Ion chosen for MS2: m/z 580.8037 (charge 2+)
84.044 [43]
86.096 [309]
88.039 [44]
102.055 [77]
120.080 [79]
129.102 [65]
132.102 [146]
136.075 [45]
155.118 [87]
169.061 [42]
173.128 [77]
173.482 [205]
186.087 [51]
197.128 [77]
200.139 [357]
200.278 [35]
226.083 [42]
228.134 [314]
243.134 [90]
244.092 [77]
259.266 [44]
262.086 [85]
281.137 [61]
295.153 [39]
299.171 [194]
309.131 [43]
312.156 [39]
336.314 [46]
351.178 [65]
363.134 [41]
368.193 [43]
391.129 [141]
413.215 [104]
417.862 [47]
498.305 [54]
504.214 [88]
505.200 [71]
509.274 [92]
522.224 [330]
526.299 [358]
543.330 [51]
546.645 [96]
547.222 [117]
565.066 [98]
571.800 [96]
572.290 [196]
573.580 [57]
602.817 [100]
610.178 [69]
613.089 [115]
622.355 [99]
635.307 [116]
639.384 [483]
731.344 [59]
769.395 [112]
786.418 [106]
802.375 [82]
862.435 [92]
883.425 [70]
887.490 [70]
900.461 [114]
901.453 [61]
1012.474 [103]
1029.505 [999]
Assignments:
  132.10 y1
  522.22 y4
  635.31 y5
  862.44 y7
  228.13 b2
  299.17 b3
  413.22 b4
  526.30 b5
  639.38 b6
  786.42 b7
  900.46 b8
  1029.51 b9
  243.13 y2-H2O
  504.21 y4-H2O
  505.20 y4-NH3
  509.27 b5-NH3
  622.36 b6-NH3
  769.40 b7-NH3
  1012.47 b9-NH3
  200.14 a2
  498.31 a5
  571.80 prec-H2O++
  572.29 prec-NH3++
  186.09 internal-AN
  226.08 internal-NE-H2O
  244.09 internal-NE
  262.09 internal-M(+15.99)N
  391.13 internal-M(+15.99)NE
  84.04 immonium E-H2O
  86.10 immonium L/I
  102.06 immonium E
Peptide: NLANLIM(+15.99)NEI
Probability correct: 0.99
Molecular formula: C49H85N13O17S
Theoretical neutral mass: 1159.5907 Da
Error: +1.8 ppm
Matched intensity: 71%
Bond coverage: 8 of 9
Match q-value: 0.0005
Protein: Spastin (SPAST, Q9UBP0)
Position in protein: 323-332
Precursor neutral mass: 1159.593 Da
Order not shown by the fragments: N1-L2

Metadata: The sample was sourced from Homo sapiens. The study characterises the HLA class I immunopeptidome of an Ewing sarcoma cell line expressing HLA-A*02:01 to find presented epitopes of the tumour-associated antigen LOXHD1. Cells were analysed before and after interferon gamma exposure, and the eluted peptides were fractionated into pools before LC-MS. Sample details: run type: fraction series; strain: SK-N-MC expressing HLA-A*02:01; material: cells; health: Ewing sarcoma; treatment: untreated; extract: HLA class I peptides (bb7.2 immunoprecipitation); fraction: 9. The peptides went into the measurement without being digested by a protease. The instrument used was Orbitrap Fusion.